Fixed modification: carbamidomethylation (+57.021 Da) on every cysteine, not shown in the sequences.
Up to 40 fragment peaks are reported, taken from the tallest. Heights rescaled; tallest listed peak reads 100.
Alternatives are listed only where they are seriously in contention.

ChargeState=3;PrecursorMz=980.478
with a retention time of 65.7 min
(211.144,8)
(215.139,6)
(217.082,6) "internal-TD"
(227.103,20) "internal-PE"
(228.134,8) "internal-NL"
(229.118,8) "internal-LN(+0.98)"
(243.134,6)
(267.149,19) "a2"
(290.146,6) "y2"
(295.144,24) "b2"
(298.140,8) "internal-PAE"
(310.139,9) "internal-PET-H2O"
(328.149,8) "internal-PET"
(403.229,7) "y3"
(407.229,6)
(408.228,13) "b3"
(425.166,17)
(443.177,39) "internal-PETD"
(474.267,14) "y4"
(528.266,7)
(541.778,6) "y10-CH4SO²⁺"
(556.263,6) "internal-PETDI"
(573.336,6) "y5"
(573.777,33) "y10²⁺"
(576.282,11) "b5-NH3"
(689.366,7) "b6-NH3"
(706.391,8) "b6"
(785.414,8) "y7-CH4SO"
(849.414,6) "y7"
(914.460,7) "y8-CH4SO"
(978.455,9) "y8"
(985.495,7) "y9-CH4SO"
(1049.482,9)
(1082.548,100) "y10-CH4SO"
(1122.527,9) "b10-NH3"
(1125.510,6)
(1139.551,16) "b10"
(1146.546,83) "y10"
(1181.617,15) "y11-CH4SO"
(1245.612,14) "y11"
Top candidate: FFLANLN(+0.98)GFNPETDIVPAEEM(+15.99)VALDR (confidence 80%); alternatively FFLANLNGFN(+0.98)PETDIVPAEEM(+15.99)VALDR (confidence 10%)
Precursor neutral mass: 2938.412 Da

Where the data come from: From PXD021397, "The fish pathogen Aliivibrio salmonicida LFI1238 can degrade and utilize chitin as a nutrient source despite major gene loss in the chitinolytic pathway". The biological material was derived from Aliivibrio salmonicida LFI1238. Recorded for this sample: strain: LFI1238; medium: minimal medium with 1% beta-chitin as sole carbon source; time: mid-exponential phase. The protease used was trypsin. Instrument: Q Exactive (fragmentation by HCD).